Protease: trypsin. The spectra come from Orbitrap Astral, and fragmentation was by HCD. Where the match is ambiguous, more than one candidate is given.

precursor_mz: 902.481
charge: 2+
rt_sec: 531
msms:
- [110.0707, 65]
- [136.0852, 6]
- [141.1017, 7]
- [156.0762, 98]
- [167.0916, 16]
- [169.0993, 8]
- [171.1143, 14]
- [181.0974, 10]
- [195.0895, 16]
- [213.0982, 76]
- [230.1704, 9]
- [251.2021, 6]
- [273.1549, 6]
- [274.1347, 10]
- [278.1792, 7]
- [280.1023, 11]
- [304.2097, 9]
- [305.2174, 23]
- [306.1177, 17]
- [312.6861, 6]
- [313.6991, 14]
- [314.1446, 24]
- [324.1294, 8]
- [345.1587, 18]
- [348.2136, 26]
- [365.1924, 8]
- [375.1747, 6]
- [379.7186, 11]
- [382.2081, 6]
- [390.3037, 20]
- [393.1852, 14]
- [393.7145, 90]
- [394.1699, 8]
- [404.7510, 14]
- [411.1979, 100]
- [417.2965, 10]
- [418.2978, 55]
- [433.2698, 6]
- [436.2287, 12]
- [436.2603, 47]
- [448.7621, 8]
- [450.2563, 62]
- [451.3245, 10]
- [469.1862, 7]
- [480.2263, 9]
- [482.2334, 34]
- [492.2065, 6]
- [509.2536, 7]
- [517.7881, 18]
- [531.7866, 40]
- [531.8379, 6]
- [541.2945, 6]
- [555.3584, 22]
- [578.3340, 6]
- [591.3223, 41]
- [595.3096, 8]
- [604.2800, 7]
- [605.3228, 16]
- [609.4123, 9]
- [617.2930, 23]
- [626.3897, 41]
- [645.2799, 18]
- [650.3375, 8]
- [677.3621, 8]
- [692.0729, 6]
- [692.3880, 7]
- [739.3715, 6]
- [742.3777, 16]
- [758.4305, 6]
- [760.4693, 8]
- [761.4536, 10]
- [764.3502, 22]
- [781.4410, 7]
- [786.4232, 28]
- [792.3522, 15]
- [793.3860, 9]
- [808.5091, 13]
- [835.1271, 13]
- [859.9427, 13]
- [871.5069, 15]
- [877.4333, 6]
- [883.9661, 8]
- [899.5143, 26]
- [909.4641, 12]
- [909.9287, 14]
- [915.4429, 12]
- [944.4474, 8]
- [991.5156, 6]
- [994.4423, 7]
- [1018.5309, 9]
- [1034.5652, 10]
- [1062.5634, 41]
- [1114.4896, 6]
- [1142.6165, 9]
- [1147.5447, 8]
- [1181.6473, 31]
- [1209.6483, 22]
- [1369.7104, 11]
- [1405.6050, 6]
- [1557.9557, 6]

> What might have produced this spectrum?
[+304.2071]-IHAC[+57.0215]LYFIAPTGH
Confidence: 0.99

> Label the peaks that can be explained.
156.08 y1; 213.10 y2; 314.14 y3; 411.20 y4; 482.23 y5; 595.31 y6; 742.38 y7; 1018.53 y9; 418.30 b1; 555.36 b2; 626.39 b3; 786.42 b4; 899.51 b5; 1062.56 b6; 531.79 b6++; 1209.65 b7; 605.32 b7++; 393.19 y4-H2O; 390.30 a1; 758.43 a4; 871.51 a5; 1181.65 a7; 345.16 internal AC[+57.0215]L; 110.07 imm. H

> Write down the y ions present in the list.
y1, y2, y3, y4, y5, y6, y7 and y9.

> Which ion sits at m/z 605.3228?
The m/z 605.3228 peak is b7++, meaning the first 7 residues (IHACLYF), charge 2+.

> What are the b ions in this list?
b1, b2, b3, b4, b5, b6 and b7.

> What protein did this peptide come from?
Septin-11 (SEPTIN11, Q9NVA2), residues 147 to 159.